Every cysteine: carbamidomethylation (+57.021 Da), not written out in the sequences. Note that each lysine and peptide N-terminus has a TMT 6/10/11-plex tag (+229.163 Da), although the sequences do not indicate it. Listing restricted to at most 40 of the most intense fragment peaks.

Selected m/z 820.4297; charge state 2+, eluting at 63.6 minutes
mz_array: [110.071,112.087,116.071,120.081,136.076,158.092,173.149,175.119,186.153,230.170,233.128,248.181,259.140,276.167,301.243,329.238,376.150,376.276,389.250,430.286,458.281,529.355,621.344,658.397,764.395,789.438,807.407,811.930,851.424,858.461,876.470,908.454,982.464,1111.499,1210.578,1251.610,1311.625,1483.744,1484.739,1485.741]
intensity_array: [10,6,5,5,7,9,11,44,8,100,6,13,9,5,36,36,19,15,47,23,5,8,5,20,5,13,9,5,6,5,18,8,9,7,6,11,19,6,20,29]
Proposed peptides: {"VTVEMSPYDLTR": "99%"}
Formula: C69[13C]4H119N16[15N]O23S
Monoisotopic mass: 1638.8490 Da
Precursor error: -2.5 ppm
Cleavages seen: 9 of 11
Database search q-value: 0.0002
Precursor neutral mass: 1638.845 Da
Fragment ions:
mz,ion
112.087,R-NH3 immonium
136.076,Y immonium
158.092,y1-NH3
175.119,y1
230.170,cleaved tag
259.140,y2-NH3
276.167,y2
301.243,a1
329.238,b1
376.150,int. PYD
389.250,y3
430.286,b2
529.355,b3
658.397,b4
764.395,y6
789.438,b5
851.424,y7
858.461,b6-H2O
876.470,b6
982.464,y8
1111.499,y9
1210.578,y10
1251.610,b9
1311.625,y11

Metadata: Proteins were cut into peptides with trypsin. The mass spectrometer used was Q Exactive, with HCD as the fragmentation method.